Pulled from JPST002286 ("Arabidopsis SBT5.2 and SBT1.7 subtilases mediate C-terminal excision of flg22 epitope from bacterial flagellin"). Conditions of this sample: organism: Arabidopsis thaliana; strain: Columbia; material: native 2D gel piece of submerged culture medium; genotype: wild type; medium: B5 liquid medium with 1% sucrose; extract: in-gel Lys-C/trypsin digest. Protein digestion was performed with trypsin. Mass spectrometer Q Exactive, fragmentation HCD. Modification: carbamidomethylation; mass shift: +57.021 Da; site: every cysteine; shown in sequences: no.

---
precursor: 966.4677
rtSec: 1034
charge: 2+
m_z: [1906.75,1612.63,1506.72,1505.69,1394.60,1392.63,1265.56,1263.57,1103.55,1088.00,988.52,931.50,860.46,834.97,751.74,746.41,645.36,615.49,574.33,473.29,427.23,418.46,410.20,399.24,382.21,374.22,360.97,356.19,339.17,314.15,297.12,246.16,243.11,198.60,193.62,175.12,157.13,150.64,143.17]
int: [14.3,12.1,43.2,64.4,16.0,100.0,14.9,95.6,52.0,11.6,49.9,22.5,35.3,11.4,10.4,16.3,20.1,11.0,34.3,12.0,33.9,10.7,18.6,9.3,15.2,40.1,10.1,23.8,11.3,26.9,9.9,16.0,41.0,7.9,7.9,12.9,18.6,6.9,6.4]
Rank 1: AINGALECDGANTATVQAR, probability 0.99
Modifications: only the fixed ones; Mass error: +2.2 ppm; Explained intensity: 74%; Cleavages seen: 15 of 18; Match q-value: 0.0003; Precursor neutral mass: 1930.921 Da
Assigned peaks:
  157.13 a2
  175.12 y1
  243.11 internal-NGA
  246.16 y2
  339.17 b4-NH3
  356.19 b4
  374.22 y3
  410.20 b5-NH3
  427.23 b5
  473.29 y4
  574.33 y5
  645.36 y6
  746.41 y7
  860.46 y8
  931.50 y9
  988.52 y10
  1103.55 y11
  1263.57 y12
  1392.63 y13
  1505.69 y14